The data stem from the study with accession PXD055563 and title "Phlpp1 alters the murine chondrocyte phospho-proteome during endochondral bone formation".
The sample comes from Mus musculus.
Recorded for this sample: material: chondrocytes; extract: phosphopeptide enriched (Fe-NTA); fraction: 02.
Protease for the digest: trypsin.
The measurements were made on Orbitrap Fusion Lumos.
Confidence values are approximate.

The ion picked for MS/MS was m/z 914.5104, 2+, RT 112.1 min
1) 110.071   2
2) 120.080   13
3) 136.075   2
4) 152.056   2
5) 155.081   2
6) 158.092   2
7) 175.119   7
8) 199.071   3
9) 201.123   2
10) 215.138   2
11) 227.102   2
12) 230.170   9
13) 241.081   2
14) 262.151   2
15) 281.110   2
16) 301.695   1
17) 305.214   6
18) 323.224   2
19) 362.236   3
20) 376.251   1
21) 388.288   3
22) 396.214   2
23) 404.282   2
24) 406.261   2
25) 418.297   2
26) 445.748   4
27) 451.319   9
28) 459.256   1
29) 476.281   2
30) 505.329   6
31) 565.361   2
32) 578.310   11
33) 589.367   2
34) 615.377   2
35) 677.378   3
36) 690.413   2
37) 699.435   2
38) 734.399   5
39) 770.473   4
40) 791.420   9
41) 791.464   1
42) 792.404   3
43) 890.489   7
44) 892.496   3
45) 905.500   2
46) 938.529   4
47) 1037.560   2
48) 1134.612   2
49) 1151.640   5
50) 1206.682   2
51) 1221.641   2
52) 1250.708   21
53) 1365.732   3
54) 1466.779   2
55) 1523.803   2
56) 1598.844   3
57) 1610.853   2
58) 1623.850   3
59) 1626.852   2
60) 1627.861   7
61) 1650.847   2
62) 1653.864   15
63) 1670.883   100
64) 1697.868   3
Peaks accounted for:
y1 +R: 175.119
y2 +S: 262.151
y4 +LT: 476.281
y5 +I: 589.367
y6 +T: 690.413
y7 +T: 791.464
y8 +F: 938.529
y10 +NV: 1151.640
y11 +V: 1250.708
y12 +D: 1365.732
y13 +T: 1466.779
b1 +(+304.21)-G: 362.236
b3 +TD: 578.310
b4 +V: 677.378
b5 +N: 791.420
b6 +V: 890.489
b7 +F: 1037.560
y1-NH3: 158.092
y4-NH3: 459.256
y10-NH3: 1134.612
b9-H2O: 1221.641
p-H2O++: 905.500
imm F: 120.080
whole tag: 305.214
Call: (+304.21)-GTDVNVFTTILTSR
Confidence: very strong
PTMs: a TMTpro tag on the N-terminus
Intensity explained: 34%
Backbone bonds with an ion: 12 of 13
Taxon: Mus musculus
Observed mass: 1827.006 Da
Order taken from the database: L11-T12